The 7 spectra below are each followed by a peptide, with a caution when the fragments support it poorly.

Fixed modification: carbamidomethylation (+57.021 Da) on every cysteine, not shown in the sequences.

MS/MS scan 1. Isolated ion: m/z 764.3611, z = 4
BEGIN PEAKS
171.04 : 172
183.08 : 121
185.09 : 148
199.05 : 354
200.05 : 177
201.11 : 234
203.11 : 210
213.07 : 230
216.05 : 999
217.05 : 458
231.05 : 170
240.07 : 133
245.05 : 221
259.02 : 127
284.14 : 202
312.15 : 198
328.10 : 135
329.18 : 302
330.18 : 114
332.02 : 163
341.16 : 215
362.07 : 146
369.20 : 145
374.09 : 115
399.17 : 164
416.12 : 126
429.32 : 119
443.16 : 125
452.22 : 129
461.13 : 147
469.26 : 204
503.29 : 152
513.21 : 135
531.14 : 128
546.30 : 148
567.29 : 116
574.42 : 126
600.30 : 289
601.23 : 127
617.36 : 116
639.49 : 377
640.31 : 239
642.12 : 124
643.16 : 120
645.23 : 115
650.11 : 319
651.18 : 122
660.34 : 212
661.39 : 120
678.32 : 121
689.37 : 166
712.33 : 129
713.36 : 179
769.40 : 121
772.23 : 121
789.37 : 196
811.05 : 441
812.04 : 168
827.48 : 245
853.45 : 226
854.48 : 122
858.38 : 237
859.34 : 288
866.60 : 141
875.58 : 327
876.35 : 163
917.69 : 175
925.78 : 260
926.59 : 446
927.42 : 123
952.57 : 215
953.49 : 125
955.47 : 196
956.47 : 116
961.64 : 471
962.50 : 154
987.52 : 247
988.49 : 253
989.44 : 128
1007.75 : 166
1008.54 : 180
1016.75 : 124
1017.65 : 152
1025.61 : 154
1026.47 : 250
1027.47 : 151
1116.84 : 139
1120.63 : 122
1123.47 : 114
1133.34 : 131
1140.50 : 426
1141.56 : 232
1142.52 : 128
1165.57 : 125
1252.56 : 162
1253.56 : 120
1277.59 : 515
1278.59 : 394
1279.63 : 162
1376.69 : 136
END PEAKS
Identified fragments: 341.16 -> y3 +SVK(+8) | 469.26 -> y4 +Q | 600.30 -> y5 +M | 713.36 -> y6 +L | 827.48 -> y7 +N | 955.47 -> y8 +Q | 1026.47 -> y9 +A | 1140.50 -> y10 +N | 1277.59 -> y11 +H | 639.49 -> y11^2 | 1376.69 -> y12 +V | 811.05 -> y14^2 +ML | 875.58 -> y15^2 +E | 961.64 -> y17^2 +AT | 1025.61 -> y18^2 +Q | 216.05 -> b2 +TN | 329.18 -> b3 +I | 416.12 -> b4 +S | 531.14 -> b5 +D | 660.34 -> b6 +E | 789.37 -> b7 +E | 452.22 -> y4-NH3 | 1008.54 -> y9-H2O | 1123.47 -> y10-NH3 | 199.05 -> b2-NH3 | 312.15 -> b3-NH3 | 399.17 -> b4-NH3 | 513.21 -> b5-H2O | 772.23 -> b7-NH3 | 601.23 -> y5 13C | 661.39 -> b6 13C | 956.47 -> y8 13C | 1027.47 -> y9 13C | 1141.56 -> y10 13C | 1278.59 -> y11 13C
Plausible peptides: {"TNISDEESEQATEMLVHNAQNLMQSVK(+8)": 0.99}
Elemental formula: C118[13C]6H204N34[15N]2O49S2 | Monoisotopic mass: 3053.4161 Da | Precursor error: -0.3 ppm | Precursor neutral mass: 3053.415 Da | Residues whose order the peaks leave open: T1-N2, S8-E9, A11-T12, M14-L15, S25-K27

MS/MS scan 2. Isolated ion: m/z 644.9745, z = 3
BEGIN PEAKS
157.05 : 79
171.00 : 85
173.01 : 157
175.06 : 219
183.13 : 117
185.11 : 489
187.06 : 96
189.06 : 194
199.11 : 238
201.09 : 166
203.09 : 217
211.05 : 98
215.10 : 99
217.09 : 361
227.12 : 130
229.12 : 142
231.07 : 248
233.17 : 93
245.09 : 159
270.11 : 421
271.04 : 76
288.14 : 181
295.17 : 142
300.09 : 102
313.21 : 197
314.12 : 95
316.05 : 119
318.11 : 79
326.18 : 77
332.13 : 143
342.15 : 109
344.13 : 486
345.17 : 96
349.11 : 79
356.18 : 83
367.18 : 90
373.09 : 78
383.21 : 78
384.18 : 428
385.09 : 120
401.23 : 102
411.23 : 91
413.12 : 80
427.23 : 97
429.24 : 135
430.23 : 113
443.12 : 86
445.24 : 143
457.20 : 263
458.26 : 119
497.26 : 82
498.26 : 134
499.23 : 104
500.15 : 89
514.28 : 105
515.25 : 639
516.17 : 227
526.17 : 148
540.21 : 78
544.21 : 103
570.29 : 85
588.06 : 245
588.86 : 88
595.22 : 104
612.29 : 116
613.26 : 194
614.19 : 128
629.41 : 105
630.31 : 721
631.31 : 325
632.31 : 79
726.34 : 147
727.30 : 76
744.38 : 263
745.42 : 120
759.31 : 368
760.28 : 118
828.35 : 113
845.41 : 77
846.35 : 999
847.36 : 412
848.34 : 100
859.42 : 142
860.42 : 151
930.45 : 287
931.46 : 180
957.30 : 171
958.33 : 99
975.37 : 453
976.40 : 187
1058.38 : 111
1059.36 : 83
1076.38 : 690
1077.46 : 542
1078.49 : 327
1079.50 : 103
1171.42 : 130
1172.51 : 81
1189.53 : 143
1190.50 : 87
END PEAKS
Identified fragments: 185.11 -> y1 +R(+10) | 313.21 -> y2 +Q | 384.18 -> y3 +A | 515.25 -> y4 +M | 630.31 -> y5 +D | 759.31 -> y6 +E | 846.35 -> y7 +S | 975.37 -> y8 +E | 1076.38 -> y9 +T | 1189.53 -> y10 +L | 595.22 -> y10^2 | 175.06 -> b2 +SS | 288.14 -> b3 +L | 401.23 -> b4 +L | 744.38 -> b7 +DDL | 429.24 -> b8^2 +L | 544.21 -> b10^2 +TE | 588.06 -> b11^2 +S | 295.17 -> y2-H2O | 367.18 -> y3-NH3 | 497.26 -> y4-H2O | 612.29 -> y5-H2O | 828.35 -> y7-H2O | 270.11 -> b3-H2O | 383.21 -> b4-H2O | 726.34 -> b7-H2O | 498.26 -> b5-H2O or y4-NH3 | 613.26 -> b6-H2O or y5-NH3 | 385.09 -> y3 13C | 727.30 -> b7-H2O 13C | 745.42 -> b7 13C | 760.28 -> y6 13C | 847.36 -> y7 13C | 976.40 -> y8 13C | 1077.46 -> y9 13C | 1190.50 -> y10 13C
Plausible peptides: {"SSLLDDLLTESEDMAQR(+10)": 0.99}
Elemental formula: C72[13C]6H131N17[15N]4O33S | Monoisotopic mass: 1931.9022 Da | Precursor error: -0.3 ppm | Precursor neutral mass: 1931.902 Da | Residues whose order the peaks leave open: D5-L7

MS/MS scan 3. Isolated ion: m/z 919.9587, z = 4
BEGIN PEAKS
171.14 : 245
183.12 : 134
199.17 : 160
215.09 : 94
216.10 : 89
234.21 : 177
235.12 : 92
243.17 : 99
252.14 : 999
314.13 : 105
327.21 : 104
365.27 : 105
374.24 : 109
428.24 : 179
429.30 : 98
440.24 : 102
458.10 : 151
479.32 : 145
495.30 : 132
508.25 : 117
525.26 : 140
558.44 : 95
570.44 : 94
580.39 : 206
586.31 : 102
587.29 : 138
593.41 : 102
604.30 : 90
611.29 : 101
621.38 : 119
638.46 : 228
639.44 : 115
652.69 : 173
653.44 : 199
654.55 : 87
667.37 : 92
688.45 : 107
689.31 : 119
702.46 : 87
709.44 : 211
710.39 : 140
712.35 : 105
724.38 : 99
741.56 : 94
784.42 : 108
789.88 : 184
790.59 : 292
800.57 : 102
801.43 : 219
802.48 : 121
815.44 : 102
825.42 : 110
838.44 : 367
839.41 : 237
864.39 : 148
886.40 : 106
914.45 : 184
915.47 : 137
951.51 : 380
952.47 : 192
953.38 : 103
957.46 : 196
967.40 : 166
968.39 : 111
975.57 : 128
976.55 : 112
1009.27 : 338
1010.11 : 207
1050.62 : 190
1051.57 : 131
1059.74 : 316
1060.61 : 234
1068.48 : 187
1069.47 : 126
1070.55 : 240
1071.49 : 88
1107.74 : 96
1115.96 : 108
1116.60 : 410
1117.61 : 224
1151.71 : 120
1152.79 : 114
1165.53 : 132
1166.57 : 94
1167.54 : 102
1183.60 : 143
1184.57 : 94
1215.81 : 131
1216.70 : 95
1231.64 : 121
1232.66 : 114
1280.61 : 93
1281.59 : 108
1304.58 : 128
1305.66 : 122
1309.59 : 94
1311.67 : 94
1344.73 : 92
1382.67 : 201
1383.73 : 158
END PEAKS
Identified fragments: 252.14 -> y2 +PK(+8) | 365.27 -> y3 +I | 479.32 -> y4 +N | 580.39 -> y5 +T | 709.44 -> y6 +E | 838.44 -> y7 +E | 951.51 -> y8 +L | 1050.62 -> y9 +V | 1165.53 -> y10 +D | 1009.27 -> y18^2 | 1059.74 -> y19^2 +T | 1151.71 -> y21^2 +AL | 1215.81 -> y23^2 +GA | 199.17 -> b2 +VV | 314.13 -> b3 +D | 428.24 -> b4 +N | 525.26 -> b5 +P | 638.46 -> b6 +I | 801.43 -> b7 +Y | 914.45 -> b8 +L | 1116.60 -> b10 +SD | 1304.58 -> b12 +MG | 234.21 -> y2-H2O | 508.25 -> b5-NH3 | 621.38 -> b6-NH3 | 784.42 -> b7-NH3 | 171.14 -> a2 | 639.44 -> b6 13C | 802.48 -> b7 13C | 839.41 -> y7 13C | 915.47 -> b8 13C | 952.47 -> y8 13C | 1051.57 -> y9 13C | 1117.61 -> b10 13C | 1166.57 -> y10 13C | 1305.66 -> b12 13C
Plausible peptides: {"VVDNPIYLSDMGAALTGAESHELQDVLEETNIPK(+8)": 0.99}
Elemental formula: C153[13C]6H254N38[15N]2O57S | Monoisotopic mass: 3675.8069 Da | Precursor error: -0.3 ppm | Precursor neutral mass: 3675.806 Da | Residues whose order the peaks leave open: S9-D10, A14-L15, G17-Q24, P33-K34

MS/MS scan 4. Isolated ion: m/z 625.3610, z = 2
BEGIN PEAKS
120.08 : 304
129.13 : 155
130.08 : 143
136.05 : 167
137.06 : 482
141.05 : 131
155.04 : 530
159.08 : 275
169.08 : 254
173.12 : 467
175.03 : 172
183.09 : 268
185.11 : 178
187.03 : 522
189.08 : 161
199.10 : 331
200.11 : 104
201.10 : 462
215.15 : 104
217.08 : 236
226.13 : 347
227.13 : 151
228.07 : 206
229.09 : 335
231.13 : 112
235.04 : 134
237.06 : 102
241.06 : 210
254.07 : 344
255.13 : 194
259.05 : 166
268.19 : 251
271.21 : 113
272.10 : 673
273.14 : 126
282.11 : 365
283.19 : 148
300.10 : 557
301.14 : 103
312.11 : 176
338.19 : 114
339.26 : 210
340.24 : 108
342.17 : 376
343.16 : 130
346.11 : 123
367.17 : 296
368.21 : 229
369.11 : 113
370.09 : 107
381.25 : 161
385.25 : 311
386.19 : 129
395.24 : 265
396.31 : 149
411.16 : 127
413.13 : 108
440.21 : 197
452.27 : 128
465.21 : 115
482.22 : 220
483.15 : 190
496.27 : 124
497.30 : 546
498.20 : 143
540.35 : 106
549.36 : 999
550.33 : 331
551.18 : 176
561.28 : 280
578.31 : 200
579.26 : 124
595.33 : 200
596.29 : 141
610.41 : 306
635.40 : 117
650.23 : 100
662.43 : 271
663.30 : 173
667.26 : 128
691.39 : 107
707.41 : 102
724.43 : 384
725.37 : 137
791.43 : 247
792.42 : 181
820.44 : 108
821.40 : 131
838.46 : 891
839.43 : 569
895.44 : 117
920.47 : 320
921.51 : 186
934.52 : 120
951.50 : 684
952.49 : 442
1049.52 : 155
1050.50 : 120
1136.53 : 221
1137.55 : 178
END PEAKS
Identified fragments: none
Plausible peptides: no reliable match
Precursor neutral mass: 1248.707 Da

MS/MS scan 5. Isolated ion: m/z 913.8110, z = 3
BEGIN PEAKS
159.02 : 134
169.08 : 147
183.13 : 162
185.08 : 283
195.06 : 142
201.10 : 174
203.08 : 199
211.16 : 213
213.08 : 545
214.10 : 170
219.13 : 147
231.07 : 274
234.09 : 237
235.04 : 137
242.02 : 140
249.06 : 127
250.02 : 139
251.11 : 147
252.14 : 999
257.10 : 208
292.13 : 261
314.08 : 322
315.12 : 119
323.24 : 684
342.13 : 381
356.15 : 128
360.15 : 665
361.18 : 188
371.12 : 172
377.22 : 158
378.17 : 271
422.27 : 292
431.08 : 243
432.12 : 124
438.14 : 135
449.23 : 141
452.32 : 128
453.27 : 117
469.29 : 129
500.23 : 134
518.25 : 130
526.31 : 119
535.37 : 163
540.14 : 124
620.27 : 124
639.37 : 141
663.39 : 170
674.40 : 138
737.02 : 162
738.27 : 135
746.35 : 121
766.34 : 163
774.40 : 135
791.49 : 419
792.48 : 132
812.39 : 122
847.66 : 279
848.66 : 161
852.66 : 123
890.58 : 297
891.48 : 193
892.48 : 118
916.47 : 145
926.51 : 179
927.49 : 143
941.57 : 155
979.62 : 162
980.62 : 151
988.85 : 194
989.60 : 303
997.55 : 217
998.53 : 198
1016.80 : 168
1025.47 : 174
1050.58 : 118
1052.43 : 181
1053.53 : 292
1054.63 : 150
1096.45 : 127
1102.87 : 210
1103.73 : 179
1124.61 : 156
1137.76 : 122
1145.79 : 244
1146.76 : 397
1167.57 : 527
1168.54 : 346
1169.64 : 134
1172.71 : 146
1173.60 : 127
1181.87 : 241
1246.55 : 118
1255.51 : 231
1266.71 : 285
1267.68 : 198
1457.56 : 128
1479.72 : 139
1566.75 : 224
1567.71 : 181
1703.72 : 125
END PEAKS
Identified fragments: 252.14 -> y2 +PK(+8) | 323.24 -> y3 +A | 422.27 -> y4 +V | 535.37 -> y5 +I | 663.39 -> y6 +Q | 791.49 -> y7 +Q | 890.58 -> y8 +V | 1053.53 -> y9 +Y | 1167.57 -> y10 +N | 1266.71 -> y11 +V | 852.66 -> y15^2 | 1016.80 -> y18^2 +SQL | 1181.87 -> y22^2 | 231.07 -> b2 +ET | 378.17 -> b3 +F | 449.23 -> b4 +A | 774.40 -> y7-NH3 | 213.08 -> b2-H2O | 360.15 -> b3-H2O | 916.47 -> b17-H2O^2 | 203.08 -> a2 | 1102.87 -> y20^2 or b20^2 | 361.18 -> b3-H2O 13C | 792.48 -> y7 13C | 891.48 -> y8 13C | 1054.63 -> y9 13C | 1168.54 -> y10 13C | 1267.68 -> y11 13C
Plausible peptides: {"ETFASTASQLHSNVVNYVQQIVAPK(+8)": 0.99}
Elemental formula: C115[13C]6H191N31[15N]2O39 | Monoisotopic mass: 2738.4119 Da | Precursor error: -0.3 ppm | Precursor neutral mass: 2738.411 Da | Residues whose order the peaks leave open: E1-T2, S5-A7, S8-L10, H11-V14, P24-K25

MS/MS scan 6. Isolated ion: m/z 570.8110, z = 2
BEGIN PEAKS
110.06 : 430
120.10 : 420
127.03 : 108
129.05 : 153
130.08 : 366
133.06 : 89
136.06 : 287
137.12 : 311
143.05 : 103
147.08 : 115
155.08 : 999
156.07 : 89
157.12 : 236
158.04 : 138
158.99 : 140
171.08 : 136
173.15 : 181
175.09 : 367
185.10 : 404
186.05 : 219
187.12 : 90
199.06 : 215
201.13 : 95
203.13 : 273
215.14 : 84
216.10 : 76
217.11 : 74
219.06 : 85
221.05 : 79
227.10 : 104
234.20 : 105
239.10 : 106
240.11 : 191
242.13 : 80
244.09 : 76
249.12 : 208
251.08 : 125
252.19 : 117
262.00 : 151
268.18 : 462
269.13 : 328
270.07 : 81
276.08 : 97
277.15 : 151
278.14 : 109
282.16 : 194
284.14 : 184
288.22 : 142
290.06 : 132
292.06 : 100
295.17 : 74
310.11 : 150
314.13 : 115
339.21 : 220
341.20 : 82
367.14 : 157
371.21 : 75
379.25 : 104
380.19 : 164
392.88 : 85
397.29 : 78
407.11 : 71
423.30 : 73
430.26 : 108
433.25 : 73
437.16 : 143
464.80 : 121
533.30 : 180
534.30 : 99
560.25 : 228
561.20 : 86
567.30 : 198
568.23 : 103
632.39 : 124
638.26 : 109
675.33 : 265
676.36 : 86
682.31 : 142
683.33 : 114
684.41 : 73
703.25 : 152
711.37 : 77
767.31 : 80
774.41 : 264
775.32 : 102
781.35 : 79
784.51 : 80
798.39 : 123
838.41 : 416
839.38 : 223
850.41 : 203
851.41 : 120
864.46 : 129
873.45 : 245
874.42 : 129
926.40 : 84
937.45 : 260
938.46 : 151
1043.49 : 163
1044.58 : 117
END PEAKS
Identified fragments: 397.29 -> y3 +QNK(+8) | 560.25 -> y4 +Y | 675.33 -> y5 +D | 774.41 -> y6 +V | 873.45 -> y7 +V | 1043.49 -> y9 +GI | 268.18 -> b3 +PGI | 367.14 -> b4 +V | 379.25 -> y3-H2O | 380.19 -> y3-NH3 | 127.03 -> a2 | 240.11 -> a3 | 339.21 -> a4 | 137.12 -> y1-H2O or b2-H2O | 155.08 -> y1 or b2 | 136.06 -> immonium Y | 561.20 -> y4 13C | 676.36 -> y5 13C | 775.32 -> y6 13C | 874.42 -> y7 13C | 1044.58 -> y9 13C
Plausible peptides: {"PGIVVDYQNK(+8)": 0.99}
Elemental formula: C45[13C]6H81N11[15N]2O16 | Monoisotopic mass: 1139.6066 Da | Precursor error: +0.7 ppm | Precursor neutral mass: 1139.607 Da | Residues whose order the peaks leave open: G2-I3, Q8-K10

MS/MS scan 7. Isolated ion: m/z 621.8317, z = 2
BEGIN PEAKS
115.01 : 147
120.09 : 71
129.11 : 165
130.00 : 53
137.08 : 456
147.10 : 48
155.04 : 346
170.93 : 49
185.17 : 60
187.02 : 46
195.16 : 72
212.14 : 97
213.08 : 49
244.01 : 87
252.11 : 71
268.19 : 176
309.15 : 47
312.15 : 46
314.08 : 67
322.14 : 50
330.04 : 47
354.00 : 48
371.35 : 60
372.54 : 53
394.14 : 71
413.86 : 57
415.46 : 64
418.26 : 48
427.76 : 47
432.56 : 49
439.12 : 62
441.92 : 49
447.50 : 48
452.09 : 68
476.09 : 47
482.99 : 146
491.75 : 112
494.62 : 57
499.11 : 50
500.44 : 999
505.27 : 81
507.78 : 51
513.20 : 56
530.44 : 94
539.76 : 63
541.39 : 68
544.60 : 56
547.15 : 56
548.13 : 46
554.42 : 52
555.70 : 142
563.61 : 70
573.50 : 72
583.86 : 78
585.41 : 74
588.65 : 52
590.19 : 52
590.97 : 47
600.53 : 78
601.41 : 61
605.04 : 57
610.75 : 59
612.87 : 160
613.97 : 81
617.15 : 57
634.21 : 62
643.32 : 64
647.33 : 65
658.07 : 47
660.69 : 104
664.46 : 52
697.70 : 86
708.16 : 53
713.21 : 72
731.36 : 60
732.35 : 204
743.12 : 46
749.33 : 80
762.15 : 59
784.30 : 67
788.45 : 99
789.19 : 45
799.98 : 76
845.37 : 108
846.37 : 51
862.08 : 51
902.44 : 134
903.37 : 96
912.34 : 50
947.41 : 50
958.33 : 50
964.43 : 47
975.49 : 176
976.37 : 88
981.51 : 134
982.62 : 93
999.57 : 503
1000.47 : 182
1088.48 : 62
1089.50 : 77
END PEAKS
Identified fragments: 155.04 -> y1 +K(+8) | 268.19 -> y2 +L | 788.45 -> y6 | 902.44 -> y7 +N | 999.57 -> y8 +P | 500.44 -> y8^2 | 115.01 -> b2 +GG | 244.01 -> b3 +E | 749.33 -> b7 | 975.49 -> b9 +PE | 1088.48 -> b10 +L | 137.08 -> y1-H2O | 643.32 -> y5-NH3 | 981.51 -> y8-H2O | 731.36 -> b7-H2O | 732.35 -> b7-NH3 | 958.33 -> b9-NH3 | 612.87 -> p-H2O^2 | 903.37 -> y7 13C | 976.37 -> b9 13C | 982.62 -> y8-H2O 13C | 1000.47 -> y8 13C
Plausible peptides: {"GGEPNQR(+10)PELK(+8)": 0.99}
Elemental formula: C39[13C]12H85N11[15N]6O18 | Monoisotopic mass: 1241.6483 Da | Precursor error: +0.4 ppm | Precursor neutral mass: 1241.649 Da | Residues whose order the peaks leave open: Q6-R7, P8-E9

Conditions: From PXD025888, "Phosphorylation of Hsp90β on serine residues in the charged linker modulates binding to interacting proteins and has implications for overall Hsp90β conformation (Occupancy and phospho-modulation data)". The biological material was derived from Homo sapiens. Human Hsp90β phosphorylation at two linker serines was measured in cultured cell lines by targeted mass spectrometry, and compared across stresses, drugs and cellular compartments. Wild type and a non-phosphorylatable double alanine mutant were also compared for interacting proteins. Acquired on Orbitrap Fusion. Fragments were measured at unit resolution, so match them within 0.5 m/z.